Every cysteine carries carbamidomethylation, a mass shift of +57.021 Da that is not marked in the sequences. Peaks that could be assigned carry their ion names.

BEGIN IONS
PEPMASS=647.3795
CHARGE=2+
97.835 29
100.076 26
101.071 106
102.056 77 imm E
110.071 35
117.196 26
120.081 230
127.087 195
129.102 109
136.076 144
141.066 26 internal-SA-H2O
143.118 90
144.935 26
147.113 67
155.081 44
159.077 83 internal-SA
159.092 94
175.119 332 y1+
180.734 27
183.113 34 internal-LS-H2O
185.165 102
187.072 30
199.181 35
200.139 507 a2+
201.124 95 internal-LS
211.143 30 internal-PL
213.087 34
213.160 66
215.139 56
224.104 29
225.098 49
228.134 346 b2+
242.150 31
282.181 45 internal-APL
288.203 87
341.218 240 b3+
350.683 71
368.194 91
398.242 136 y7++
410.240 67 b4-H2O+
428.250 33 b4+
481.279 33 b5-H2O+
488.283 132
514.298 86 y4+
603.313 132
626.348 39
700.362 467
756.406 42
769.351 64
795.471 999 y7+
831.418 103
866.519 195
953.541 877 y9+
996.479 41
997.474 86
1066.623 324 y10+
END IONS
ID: NLLSAPLAPLER 99%
Modifications: none | Molecular formula: C58H100N16O17 | Monoisotopic mass: 1292.7452 Da | Share of listed intensity explained: 58% | Bond coverage: 6 of 11 | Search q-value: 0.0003 | Source protein: Potassium-transporting ATPase potassium-binding subunit (kdpA, P57683) | Observed mass: 1292.744 Da

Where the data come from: The biological source of the sample is Pseudomonas aeruginosa BWHPSA046. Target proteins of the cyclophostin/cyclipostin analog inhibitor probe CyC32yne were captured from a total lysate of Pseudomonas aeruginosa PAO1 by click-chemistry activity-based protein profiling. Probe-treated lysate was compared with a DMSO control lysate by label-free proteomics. The sample: strain: PAO1; material: total cell lysate; extract: streptavidin enrichment of desthiobiotin-clicked proteins. Digestion enzyme: trypsin. For these measurements the instrument was Q Exactive Plus. Fragment peaks have been charge-reduced to 1+ wherever their charge could be determined.